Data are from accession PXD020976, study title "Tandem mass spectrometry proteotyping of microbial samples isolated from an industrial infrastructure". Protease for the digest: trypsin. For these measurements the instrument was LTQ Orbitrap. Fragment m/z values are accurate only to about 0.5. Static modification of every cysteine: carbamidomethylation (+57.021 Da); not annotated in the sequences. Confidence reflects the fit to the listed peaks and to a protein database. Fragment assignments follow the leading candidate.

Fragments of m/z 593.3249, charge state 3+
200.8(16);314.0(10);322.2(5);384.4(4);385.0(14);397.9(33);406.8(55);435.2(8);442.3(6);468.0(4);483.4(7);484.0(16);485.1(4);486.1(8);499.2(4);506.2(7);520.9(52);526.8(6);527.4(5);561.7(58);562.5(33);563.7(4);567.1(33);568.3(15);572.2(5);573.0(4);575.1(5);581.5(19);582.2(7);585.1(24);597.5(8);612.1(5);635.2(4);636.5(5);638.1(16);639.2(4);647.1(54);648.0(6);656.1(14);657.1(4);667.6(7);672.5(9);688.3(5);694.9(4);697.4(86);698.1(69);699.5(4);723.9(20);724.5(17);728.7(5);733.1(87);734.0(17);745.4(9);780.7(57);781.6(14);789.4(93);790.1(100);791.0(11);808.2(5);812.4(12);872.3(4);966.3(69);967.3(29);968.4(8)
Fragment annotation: y2 +FR = 322.2, y3 +L = 435.2, y4 +A = 506.2, y5 +E = 635.2, y8 +PYA = 966.3, y8++ = 484.0, y9++ +R = 561.7, y10++ +A = 597.5, y11++ +V = 647.1, y12++ +T = 697.4, y13++ +A = 733.1, y14++ +L = 789.4, b2 +AE = 200.8, b3 +L = 314.0, b4 +A = 385.0, b5 +T = 486.1, b6 +V = 585.1, b7 +A = 656.1, b8 +R = 812.4, b8++ = 406.8, b11++ +PYA = 572.2, b13++ +EA = 672.5, b14++ +L = 728.7, y13-H2O++ = 723.9, b5-H2O = 468.0, b6-H2O = 567.1, b6-H2O isotope = 568.3, b7 isotope = 657.1, y8 isotope = 967.3
Proposed sequence: AELATVARPYAEALFR
ID confidence: 99%
Modified residues: none
Molecular formula: C81H128N22O23
Intensity explained: 58%
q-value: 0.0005
Protein: ATP synthase subunit delta (atpH, B2UGV2)
Precursor neutral mass: 1776.953 Da
Stretches of unproven order: A1-E2, P9-A11, F15-R16